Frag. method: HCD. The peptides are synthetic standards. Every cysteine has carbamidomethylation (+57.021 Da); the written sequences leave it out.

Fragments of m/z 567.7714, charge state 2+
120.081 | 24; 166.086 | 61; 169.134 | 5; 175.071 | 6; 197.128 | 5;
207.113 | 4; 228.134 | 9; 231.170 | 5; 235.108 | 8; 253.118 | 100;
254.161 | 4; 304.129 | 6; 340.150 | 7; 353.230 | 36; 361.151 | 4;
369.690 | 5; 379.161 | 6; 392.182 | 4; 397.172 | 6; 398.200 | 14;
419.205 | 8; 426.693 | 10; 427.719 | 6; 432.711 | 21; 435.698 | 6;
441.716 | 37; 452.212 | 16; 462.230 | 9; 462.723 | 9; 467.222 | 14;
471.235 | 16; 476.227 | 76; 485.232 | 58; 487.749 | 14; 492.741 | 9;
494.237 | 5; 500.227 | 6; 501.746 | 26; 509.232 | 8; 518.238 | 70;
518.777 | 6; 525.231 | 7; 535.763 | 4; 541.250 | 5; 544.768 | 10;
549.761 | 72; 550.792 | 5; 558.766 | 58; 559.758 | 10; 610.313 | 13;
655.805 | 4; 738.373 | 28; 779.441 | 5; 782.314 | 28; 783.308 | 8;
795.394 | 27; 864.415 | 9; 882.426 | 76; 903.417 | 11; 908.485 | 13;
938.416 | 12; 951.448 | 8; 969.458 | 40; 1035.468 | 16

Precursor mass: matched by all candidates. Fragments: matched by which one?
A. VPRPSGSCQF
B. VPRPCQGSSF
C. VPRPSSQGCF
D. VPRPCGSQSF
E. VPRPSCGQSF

Choice B, VPRPCQGSSF. The b and y ion matches total 9 for A, 20 for B, 9 for C, 14 for D and 12 for E.

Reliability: firm
Labelled peaks: y2 at 253.118, b9-18(2+) at 476.227, b8 at 882.426, y9(2+) at 518.238, y1 at 166.086, b9(2+) at 485.232, precursor-18(2+) at 558.766, b9 at 969.458, b8(2+) at 441.716, b3 at 353.230, y7 at 782.314, b6 at 738.373, b7 at 795.394, immonium F at 120.081, b8-18(2+) at 432.711, y9 at 1035.468, b7(2+) at 398.200, b5 at 610.313, y8 at 938.416, b8-18 at 864.415, y2-18 at 235.108, b9-18 at 951.448, y9-18(2+) at 509.232, y3 at 340.150, y5 at 525.231, y4-18 at 379.161, internal SS at 175.071, y4 at 397.172, b2 at 197.128, a2 at 169.134, b6(2+) at 369.690, internal PR at 254.161